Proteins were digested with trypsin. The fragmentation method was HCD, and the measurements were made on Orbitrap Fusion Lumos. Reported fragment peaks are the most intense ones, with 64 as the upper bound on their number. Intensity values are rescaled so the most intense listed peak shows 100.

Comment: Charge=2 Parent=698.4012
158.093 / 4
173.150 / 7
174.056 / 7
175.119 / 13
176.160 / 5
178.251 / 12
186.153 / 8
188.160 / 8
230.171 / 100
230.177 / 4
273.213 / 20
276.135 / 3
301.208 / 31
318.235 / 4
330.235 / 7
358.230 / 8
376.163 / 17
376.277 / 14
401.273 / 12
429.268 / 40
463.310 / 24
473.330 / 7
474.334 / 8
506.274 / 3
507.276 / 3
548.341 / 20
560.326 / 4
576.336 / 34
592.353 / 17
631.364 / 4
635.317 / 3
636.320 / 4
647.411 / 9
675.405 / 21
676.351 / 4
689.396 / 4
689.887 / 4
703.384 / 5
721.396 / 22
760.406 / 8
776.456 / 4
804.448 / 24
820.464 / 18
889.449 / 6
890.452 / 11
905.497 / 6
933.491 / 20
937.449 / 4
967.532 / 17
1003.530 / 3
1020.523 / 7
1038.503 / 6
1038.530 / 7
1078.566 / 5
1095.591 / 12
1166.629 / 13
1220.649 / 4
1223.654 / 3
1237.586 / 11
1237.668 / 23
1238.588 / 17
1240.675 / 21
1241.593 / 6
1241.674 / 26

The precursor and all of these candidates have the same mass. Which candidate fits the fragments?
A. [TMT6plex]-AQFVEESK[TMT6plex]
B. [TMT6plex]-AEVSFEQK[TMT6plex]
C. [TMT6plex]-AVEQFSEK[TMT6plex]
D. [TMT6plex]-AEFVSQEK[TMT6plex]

The answer is A. Ion matches (b and y): 14 for A, 4 for B, 6 for C and 4 for D.

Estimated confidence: 0.99
Annotated peaks: {"y1": 376.277, "y2": 463.310, "y3": 592.353, "y4": 721.396, "y5": 820.464, "y6": 967.532, "y7": 1095.591, "b1": 301.208, "b2": 429.268, "b3": 576.336, "b4": 675.405, "b5": 804.448, "b6": 933.491, "b7": 1020.523, "y4-H2O": 703.384, "y7-NH3": 1078.566, "a1": 273.213, "a2": 401.273, "a3": 548.341, "a4": 647.411, "a5": 776.456, "a6": 905.497, "precursor-H2O++": 689.396, "precursor-NH3++": 689.887, "internal QF": 276.135, "tag ion": 230.171}